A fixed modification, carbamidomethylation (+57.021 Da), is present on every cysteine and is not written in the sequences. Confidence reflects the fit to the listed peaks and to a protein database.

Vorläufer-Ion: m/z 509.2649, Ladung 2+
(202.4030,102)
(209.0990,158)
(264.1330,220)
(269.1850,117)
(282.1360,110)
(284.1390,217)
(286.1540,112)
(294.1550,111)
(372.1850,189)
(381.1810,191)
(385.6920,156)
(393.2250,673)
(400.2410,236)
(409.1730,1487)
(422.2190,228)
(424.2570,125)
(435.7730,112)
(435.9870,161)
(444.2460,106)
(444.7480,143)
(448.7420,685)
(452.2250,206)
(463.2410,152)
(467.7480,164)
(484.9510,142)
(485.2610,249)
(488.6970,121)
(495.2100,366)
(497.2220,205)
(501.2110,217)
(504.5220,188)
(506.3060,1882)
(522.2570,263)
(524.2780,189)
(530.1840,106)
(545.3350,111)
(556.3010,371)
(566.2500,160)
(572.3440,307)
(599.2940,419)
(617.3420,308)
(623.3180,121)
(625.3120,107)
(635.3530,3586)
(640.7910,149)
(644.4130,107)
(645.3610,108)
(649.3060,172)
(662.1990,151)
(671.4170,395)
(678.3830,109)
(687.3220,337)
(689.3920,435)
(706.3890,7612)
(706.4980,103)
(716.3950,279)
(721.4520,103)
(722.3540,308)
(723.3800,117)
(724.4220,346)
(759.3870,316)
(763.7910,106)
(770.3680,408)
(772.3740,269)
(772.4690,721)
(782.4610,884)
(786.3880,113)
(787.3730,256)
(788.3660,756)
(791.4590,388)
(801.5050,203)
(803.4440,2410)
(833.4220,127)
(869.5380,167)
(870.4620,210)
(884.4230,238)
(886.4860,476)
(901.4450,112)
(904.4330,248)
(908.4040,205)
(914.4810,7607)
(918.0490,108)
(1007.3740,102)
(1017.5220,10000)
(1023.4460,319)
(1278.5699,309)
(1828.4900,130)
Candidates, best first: {"MT[-18.0106]PAEIFAR": "90%"}
Mods: dehydration on T2
Elemental formula: C46H72N12O12S
Calculated monoisotopic mass: 1016.5113 Da
Mass error: +3.8 ppm
Intensity explained: 52%
Cleavages seen: 7 of 8
Measured neutral mass: 1016.515 Da
Peak labels: a3 = 284.1390, internal-T[-18.0106]PAE = 381.1810, y3 = 393.2250, y4 = 506.3060, y5-H2O = 617.3420, b6 = 625.3120, y5 = 635.3530, y6 = 706.3890, b7 = 772.3740, y7 = 803.4440, y8 = 886.4860, precursor = 1017.5220

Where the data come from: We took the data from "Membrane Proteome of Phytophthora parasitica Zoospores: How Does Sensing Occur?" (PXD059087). This sample is of Phytophthora nicotianae origin. Conditions of this sample: material: zoospore flagella membrane fraction; time: zoospore stage; medium: V8 liquid medium, then 2% water agar for 7 days, zoospores released in water; extract: membrane-enriched (Mem-PER), SDS-PAGE gel band in-gel tryptic digest. Enzyme: trypsin. For these measurements the instrument was timsTOF Pro.